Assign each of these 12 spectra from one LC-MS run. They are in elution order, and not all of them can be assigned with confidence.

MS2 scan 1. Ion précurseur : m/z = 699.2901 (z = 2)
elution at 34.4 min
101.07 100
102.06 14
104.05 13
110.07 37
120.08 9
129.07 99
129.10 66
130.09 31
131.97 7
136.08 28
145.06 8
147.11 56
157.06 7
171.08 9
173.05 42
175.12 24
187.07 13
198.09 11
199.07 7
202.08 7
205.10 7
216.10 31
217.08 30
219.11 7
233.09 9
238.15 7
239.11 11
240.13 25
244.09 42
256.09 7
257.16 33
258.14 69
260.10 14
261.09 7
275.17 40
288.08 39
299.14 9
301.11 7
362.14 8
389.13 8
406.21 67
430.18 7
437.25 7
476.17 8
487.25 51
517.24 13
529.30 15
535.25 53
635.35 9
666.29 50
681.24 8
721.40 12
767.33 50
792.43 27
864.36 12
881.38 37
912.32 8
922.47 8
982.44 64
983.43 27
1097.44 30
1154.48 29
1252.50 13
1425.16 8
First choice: GAN[Deamidated]GDTNTMEMQK
Confidence: 90%
Modifications: deamidation on N3
Chemical formula: C53H88N16O24S2
Protein's organism: Mytilus edulis
Annotated peaks:
m/z 147.11: y1
m/z 275.17: y2
m/z 406.21: y3
m/z 535.25: y4
m/z 666.29: y5
m/z 767.33: y6
m/z 881.38: y7
m/z 982.44: y8
m/z 1097.44: y9
m/z 1154.48: y10
m/z 129.07: b2
m/z 244.09: b3
m/z 301.11: b4
m/z 129.10: y1-H2O
m/z 130.09: y1-NH3
m/z 257.16: y2-H2O
m/z 258.14: y2-NH3
m/z 517.24: y4-H2O
m/z 864.36: y7-NH3
m/z 101.07: a2
m/z 216.10: a3
m/z 145.06: int. N[Deamidated]G-CO
m/z 173.05: int. N[Deamidated]G
m/z 187.07: int. AN[Deamidated]
m/z 199.07: int. DT-H2O
m/z 205.10: int. TM-CO
m/z 217.08: int. DT
m/z 233.09: int. TM
m/z 260.10: int. MQ
m/z 261.09: int. ME
m/z 288.08: int. N[Deamidated]GD
m/z 102.06: immonium E
m/z 104.05: immonium M

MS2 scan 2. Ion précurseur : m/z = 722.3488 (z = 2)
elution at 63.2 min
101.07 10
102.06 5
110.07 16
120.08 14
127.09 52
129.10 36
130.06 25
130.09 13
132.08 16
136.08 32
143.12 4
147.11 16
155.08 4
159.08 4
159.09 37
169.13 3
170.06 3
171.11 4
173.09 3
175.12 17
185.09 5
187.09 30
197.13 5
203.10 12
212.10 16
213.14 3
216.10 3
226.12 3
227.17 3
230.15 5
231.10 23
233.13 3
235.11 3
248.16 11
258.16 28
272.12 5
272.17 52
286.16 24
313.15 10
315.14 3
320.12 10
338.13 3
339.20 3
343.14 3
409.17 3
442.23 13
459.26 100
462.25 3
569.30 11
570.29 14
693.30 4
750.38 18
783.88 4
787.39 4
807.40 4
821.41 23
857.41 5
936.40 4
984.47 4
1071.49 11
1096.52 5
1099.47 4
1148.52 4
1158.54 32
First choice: VWSSYAYQPNTK
Confidence: 75%
Other candidates: none of these (25%)
Annotated peaks:
m/z 147.11: y1
m/z 248.16: y2
m/z 459.26: y4
m/z 750.38: y6
m/z 821.41: y7
m/z 984.47: y8
m/z 1158.54: y10
m/z 286.16: b2
m/z 129.10: y1-H2O
m/z 130.09: y1-NH3
m/z 230.15: y2-H2O
m/z 442.23: y4-NH3
m/z 569.30: y5-H2O
m/z 570.29: y5-NH3
m/z 258.16: a2
m/z 212.10: int. PN
m/z 216.10: int. NT
m/z 226.12: int. QP
m/z 235.11: int. YA
m/z 313.15: int. PNT
m/z 320.12: int. SSY-H2O
m/z 338.13: int. SSY
m/z 409.17: int. SSYA
m/z 101.07: immonium Q
m/z 136.08: immonium Y
m/z 159.09: immonium W

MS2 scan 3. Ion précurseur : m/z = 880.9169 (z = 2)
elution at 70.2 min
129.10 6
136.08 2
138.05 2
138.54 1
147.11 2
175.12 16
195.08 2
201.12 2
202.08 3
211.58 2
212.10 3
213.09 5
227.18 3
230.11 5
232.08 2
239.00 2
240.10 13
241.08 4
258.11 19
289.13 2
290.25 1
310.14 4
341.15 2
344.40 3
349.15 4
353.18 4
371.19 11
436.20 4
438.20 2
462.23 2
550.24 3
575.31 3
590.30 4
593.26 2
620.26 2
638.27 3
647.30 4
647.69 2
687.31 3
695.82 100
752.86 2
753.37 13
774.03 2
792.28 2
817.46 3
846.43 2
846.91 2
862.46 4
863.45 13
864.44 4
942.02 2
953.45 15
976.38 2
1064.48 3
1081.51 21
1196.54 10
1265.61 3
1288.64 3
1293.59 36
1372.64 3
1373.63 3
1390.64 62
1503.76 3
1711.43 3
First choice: QELPPDQAEYC[Propionamide]IQR
Confidence: 70%
Other candidates: none of these (30%)
Annotated peaks:
m/z 175.12: y1
m/z 590.30: y4
m/z 753.37: y5
m/z 953.45: y7
m/z 1081.51: y8
m/z 1196.54: y9
m/z 1293.59: y10
m/z 647.30: y10++
m/z 1390.64: y11
m/z 695.82: y11++
m/z 258.11: b2
m/z 371.19: b3
m/z 1064.48: y8-NH3
m/z 1372.64: y11-H2O
m/z 687.31: y11-NH3++
m/z 240.10: b2-H2O
m/z 241.08: b2-NH3
m/z 353.18: b3-H2O
m/z 230.11: a2
m/z 213.09: int. PD
m/z 310.14: int. PPD
m/z 341.15: int. PDQ
m/z 438.20: int. PPDQ
m/z 136.08: immonium Y

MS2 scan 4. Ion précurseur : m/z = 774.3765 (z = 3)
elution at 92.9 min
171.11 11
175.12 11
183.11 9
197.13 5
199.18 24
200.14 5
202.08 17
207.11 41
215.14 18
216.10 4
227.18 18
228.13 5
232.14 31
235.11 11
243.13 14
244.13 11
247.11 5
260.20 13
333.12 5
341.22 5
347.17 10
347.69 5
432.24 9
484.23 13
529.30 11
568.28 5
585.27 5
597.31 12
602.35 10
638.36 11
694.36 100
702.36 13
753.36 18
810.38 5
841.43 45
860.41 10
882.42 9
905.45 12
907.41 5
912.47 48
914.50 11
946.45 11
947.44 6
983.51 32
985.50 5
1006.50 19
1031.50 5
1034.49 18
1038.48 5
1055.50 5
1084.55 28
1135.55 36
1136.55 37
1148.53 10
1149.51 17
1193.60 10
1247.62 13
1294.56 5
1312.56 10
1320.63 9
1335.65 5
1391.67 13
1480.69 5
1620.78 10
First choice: IGVSNMVNNGSYTAAFPLHDGR isolated at M+1
Confidence: 95%
Modifications: none
Chemical formula: C100H154N30O32S
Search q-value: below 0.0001
Protein's organism: Mytilus edulis
Annotated peaks:
m/z 175.12: y1
m/z 232.14: y2
m/z 347.17: y3
m/z 484.23: y4
m/z 597.31: y5
m/z 694.36: y6
m/z 347.69: y6++
m/z 841.43: y7
m/z 912.47: y8
m/z 983.51: y9
m/z 1084.55: y10
m/z 1247.62: y11
m/z 1391.67: y13
m/z 753.36: y14++
m/z 810.38: y15++
m/z 171.11: b2
m/z 585.27: b6-NH3
m/z 1055.50: b11-H2O
m/z 202.08: int. SN
m/z 244.13: int. GVS
m/z 333.12: int. SNM

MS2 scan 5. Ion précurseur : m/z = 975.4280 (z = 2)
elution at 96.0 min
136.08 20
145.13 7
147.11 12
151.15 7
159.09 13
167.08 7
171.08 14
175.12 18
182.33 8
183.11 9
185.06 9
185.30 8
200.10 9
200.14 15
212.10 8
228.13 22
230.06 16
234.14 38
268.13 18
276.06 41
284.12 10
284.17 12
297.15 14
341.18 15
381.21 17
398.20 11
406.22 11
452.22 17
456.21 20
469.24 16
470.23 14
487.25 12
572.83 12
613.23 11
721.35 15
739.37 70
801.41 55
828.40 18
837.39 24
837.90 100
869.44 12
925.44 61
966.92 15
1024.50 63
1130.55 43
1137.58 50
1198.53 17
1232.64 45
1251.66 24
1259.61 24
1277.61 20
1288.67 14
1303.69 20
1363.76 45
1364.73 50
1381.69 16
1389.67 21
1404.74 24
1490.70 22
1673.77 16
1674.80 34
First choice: C[Carbamidomethyl]DPSTEESEIKEYFSK isolated at M+1
Confidence: 90%
Modifications: carbamidomethylation on C1
Chemical formula: C83H125N19O33S
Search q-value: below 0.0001
Annotated peaks:
m/z 147.11: y1
m/z 234.14: y2
m/z 381.21: y3
m/z 801.41: y6
m/z 1130.55: y9
m/z 1259.61: y10
m/z 1673.77: y14
m/z 837.39: y14++
m/z 276.06: b2
m/z 828.40: y14-H2O++
m/z 136.08: immonium Y
m/z 837.90: y14++ isotope

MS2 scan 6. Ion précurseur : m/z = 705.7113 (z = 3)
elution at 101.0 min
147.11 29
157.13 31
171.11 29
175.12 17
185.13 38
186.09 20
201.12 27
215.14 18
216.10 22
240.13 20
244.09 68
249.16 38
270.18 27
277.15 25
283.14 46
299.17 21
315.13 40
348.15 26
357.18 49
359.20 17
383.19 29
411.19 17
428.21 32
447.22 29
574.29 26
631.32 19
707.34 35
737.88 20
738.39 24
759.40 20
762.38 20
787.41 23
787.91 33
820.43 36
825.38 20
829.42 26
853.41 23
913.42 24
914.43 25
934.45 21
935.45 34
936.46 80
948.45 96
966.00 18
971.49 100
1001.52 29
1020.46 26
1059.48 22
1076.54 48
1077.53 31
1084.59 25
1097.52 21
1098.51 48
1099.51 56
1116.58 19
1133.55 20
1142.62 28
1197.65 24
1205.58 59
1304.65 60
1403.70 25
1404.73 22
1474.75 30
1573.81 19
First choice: IANEIVAVVEKGENC[Carbamidomethyl]ELVK isolated at M+1
Confidence: 99%
Modifications: carbamidomethylation on C15
Chemical formula: C91H156N24O31S
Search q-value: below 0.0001
Annotated peaks:
m/z 147.11: y1
m/z 762.38: y6
m/z 948.45: y8
m/z 1076.54: y9
m/z 1205.58: y10
m/z 1304.65: y11
m/z 1403.70: y12
m/z 1474.75: y13
m/z 737.88: y13++
m/z 1573.81: y14
m/z 787.41: y14++
m/z 185.13: b2
m/z 299.17: b3
m/z 428.21: b4
m/z 631.32: y5-NH3
m/z 411.19: b4-NH3
m/z 157.13: a2
m/z 270.18: int. VAV
m/z 315.13: int. ANE
m/z 357.18: int. NEI
m/z 738.39: y13++ isotope
m/z 787.91: y14++ isotope

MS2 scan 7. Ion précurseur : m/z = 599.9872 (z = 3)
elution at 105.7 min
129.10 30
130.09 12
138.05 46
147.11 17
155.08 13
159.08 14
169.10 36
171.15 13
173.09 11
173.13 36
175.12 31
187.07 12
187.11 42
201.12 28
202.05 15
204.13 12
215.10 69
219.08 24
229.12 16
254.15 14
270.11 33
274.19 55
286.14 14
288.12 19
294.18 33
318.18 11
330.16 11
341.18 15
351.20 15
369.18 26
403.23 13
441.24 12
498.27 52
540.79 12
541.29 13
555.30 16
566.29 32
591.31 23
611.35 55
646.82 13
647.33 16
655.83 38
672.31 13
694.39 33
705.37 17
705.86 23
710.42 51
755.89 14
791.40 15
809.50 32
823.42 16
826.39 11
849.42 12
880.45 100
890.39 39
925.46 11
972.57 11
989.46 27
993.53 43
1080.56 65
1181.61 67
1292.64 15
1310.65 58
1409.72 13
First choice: AM[Oxidation]IEK[Carbamidomethyl]DEVVVIGFFK
Confidence: 65%
Other candidates: none of these (35%)
Annotated peaks:
m/z 147.11: y1
m/z 294.18: y2
m/z 441.24: y3
m/z 498.27: y4
m/z 611.35: y5
m/z 710.42: y6
m/z 809.50: y7
m/z 219.08: b2
m/z 890.39: b7
m/z 989.46: b8
m/z 129.10: y1-H2O
m/z 130.09: y1-NH3
m/z 155.08: b2-CH4SO
m/z 826.39: b7-CH4SO
m/z 925.46: b8-CH4SO
m/z 318.18: int. IGF

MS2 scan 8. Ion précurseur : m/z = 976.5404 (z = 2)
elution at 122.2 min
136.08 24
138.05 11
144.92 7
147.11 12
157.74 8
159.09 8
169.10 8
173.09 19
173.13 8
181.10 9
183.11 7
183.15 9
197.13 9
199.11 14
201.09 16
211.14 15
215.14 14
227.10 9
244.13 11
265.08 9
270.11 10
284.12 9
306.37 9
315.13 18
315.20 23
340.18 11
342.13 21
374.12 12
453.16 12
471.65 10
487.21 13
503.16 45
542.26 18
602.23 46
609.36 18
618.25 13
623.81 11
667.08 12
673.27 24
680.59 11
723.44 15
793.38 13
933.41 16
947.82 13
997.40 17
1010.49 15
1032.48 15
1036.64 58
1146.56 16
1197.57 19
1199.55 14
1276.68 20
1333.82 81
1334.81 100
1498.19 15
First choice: TAAENMPTVPLIVDALPAK isolated at M+1
Confidence: 75%
Other candidates: none of these (25%)
Annotated peaks:
m/z 147.11: y1
m/z 315.20: y3
m/z 1036.64: y10
m/z 1333.82: y13
m/z 173.09: b2
m/z 244.13: b3
m/z 487.21: b5
m/z 618.25: b6
m/z 315.13: int. AEN
m/z 609.36: int. PLIVDA
m/z 1334.81: y13 isotope

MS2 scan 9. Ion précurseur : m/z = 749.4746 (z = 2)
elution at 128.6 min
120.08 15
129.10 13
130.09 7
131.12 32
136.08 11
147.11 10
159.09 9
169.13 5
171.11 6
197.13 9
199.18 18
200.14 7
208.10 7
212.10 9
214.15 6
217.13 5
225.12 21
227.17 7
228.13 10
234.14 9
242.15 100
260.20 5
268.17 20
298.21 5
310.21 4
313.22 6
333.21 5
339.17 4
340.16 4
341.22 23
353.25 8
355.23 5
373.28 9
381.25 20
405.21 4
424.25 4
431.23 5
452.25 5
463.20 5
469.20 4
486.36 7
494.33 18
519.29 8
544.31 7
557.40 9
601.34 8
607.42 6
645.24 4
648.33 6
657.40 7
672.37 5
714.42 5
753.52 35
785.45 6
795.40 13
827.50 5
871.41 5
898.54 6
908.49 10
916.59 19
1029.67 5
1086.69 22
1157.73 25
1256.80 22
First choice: LQVAGLYPVAILIK
Confidence: 99%
Modifications: none
Chemical formula: C73H124N16O17
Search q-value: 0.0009
Protein's organism: Mytilus edulis
Annotated peaks:
m/z 147.11: y1
m/z 260.20: y2
m/z 373.28: y3
m/z 486.36: y4
m/z 557.40: y5
m/z 753.52: y7
m/z 916.59: y8
m/z 1029.67: y9
m/z 1086.69: y10
m/z 1157.73: y11
m/z 1256.80: y12
m/z 242.15: b2
m/z 341.22: b3
m/z 129.10: y1-H2O
m/z 130.09: y1-NH3
m/z 225.12: b2-NH3
m/z 452.25: b5-NH3
m/z 214.15: a2
m/z 313.22: a3
m/z 169.13: int. PV-CO
m/z 171.11: int. VA
m/z 197.13: int. PV
m/z 199.18: int. IL-CO
m/z 200.14: int. QV-CO
m/z 227.17: int. IL
m/z 228.13: int. QV
m/z 268.17: int. PVA
m/z 298.21: int. AIL
m/z 381.25: int. PVAI
m/z 405.21: int. AGLY
m/z 431.23: int. GLYP
m/z 494.33: int. PVAIL
m/z 607.42: int. PVAILI
m/z 136.08: immonium Y

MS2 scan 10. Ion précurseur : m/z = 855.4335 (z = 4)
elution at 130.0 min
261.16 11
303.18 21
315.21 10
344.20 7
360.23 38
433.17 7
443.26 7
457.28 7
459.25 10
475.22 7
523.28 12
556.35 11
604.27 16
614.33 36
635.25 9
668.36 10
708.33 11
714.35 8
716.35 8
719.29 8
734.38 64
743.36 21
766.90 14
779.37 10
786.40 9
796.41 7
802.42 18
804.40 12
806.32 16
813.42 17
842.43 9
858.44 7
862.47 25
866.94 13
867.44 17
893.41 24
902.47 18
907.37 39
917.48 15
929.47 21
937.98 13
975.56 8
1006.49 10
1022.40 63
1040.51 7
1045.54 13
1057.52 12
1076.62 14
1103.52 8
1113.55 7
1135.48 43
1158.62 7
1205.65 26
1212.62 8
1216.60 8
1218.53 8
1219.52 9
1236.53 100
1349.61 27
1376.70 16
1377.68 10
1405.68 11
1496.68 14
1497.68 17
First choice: AM[Oxidation]VDAMKPGSVIVDLAAEAGGNVETIKPGELYR isolated at M+1
Confidence: 65%
Other candidates: none of these (35%)
Annotated peaks:
m/z 734.38: y6
m/z 862.47: y7
m/z 975.56: y8
m/z 1076.62: y9
m/z 1205.65: y10
m/z 766.90: y14++
m/z 802.42: y15++
m/z 866.94: y16++
m/z 902.47: y17++
m/z 937.98: y18++
m/z 433.17: b4
m/z 635.25: b6
m/z 1103.52: b11
m/z 1216.60: b12
m/z 1057.52: b22++
m/z 858.44: y16-NH3++
m/z 929.47: y18-NH3++
m/z 796.41: b8-CH4SO
m/z 867.44: y16++ isotope

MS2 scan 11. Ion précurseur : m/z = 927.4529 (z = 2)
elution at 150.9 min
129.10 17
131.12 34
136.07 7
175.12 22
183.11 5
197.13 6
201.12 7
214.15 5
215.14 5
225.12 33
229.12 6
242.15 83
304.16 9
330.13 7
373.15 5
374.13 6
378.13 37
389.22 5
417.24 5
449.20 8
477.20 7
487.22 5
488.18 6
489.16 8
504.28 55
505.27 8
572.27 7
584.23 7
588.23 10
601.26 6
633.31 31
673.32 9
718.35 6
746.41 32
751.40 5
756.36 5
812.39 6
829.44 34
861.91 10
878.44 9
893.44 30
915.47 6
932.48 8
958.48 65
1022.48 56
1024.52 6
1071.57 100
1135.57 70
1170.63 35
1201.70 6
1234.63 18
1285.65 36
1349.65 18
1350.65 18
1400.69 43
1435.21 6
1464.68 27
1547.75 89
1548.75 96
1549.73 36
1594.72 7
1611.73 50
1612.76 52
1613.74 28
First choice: LQFDDVLEM[Oxidation]LESLER isolated at M+1
Confidence: 99%
Modifications: oxidation on M9
Chemical formula: C80H129N19O29S
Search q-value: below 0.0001
Protein's organism: Mytilus edulis
Annotated peaks:
m/z 175.12: y1
m/z 304.16: y2
m/z 417.24: y3
m/z 504.28: y4
m/z 633.31: y5
m/z 746.41: y6
m/z 893.44: y7
m/z 1022.48: y8
m/z 1135.57: y9
m/z 1234.63: y10
m/z 1464.68: y12
m/z 1611.73: y13
m/z 242.15: b2
m/z 389.22: b3
m/z 718.35: b6
m/z 1349.65: b11
m/z 1549.73: b13
m/z 829.44: y7-CH4SO
m/z 958.48: y8-CH4SO
m/z 1071.57: y9-CH4SO
m/z 1170.63: y10-CH4SO
m/z 1285.65: y11-CH4SO
m/z 1400.69: y12-CH4SO
m/z 1547.75: y13-CH4SO
m/z 1594.72: y13-NH3
m/z 861.91: y14-NH3++
m/z 225.12: b2-NH3
m/z 487.22: b4-NH3
m/z 601.26: b5-H2O
m/z 214.15: a2
m/z 183.11: int. SL-H2O
m/z 201.12: int. SL
m/z 330.13: int. DDV
m/z 378.13: int. FDD
m/z 477.20: int. FDDV
m/z 1350.65: b11 isotope
m/z 1548.75: y13-CH4SO isotope

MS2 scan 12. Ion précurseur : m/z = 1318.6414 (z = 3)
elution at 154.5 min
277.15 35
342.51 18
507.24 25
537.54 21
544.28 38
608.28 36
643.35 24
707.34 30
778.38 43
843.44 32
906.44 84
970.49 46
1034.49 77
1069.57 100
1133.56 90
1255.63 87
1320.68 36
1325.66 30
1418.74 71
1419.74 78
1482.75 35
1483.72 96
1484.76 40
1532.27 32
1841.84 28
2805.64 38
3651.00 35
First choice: YLVNENGDVLHAWGAWTSVDEIYSVVQQAVTNAM[Oxidation]R isolated at M+2
Confidence: 90%
Modifications: oxidation on M34
Chemical formula: C175H263N47O56S
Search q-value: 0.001
Annotated peaks:
m/z 507.24: y4
m/z 608.28: y5
m/z 707.34: y6
m/z 778.38: y7
m/z 906.44: y8
m/z 1034.49: y9
m/z 1133.56: y10
m/z 1482.75: y13
m/z 277.15: b2
m/z 1325.66: b12
m/z 544.28: y5-CH4SO
m/z 643.35: y6-CH4SO
m/z 970.49: y9-CH4SO
m/z 1069.57: y10-CH4SO
m/z 1418.74: y13-CH4SO
m/z 1419.74: y13-CH4SO isotope

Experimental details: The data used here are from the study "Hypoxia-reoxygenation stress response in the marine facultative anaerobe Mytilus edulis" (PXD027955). Sample source (organism): Mytilus edulis. Conditions of this sample: material: digestive gland mitochondria; extract: phosphoprotein enrichment; treatment: hypoxia-reoxygenation (10 min anoxia, 15 min reoxygenation). Enzyme used for proteolysis: trypsin. The experiment used Q Exactive as its mass spectrometer.